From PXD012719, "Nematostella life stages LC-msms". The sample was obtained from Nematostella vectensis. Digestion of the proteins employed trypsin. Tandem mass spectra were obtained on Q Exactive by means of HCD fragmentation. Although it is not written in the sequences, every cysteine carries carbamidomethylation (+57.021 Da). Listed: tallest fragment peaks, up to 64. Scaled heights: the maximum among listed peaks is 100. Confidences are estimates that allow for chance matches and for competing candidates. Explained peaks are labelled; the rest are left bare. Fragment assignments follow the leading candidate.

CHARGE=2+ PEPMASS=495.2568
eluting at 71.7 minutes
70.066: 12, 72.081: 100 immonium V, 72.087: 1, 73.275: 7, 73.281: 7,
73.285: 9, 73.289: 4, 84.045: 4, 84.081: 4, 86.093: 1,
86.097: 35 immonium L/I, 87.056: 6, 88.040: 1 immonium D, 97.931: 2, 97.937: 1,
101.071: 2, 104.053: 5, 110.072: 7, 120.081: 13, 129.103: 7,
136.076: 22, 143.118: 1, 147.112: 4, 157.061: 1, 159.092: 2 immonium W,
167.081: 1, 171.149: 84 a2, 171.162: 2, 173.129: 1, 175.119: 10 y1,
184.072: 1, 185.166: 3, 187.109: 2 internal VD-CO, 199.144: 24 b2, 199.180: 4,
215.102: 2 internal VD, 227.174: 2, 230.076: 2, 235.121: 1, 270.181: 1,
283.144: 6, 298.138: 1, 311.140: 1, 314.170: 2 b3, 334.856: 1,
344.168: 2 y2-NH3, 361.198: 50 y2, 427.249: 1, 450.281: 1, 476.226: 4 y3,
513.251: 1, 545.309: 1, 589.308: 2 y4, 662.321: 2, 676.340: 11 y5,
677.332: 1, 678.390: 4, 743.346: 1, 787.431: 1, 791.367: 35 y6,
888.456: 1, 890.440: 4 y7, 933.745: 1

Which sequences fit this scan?
- VVDSIDWR [very high]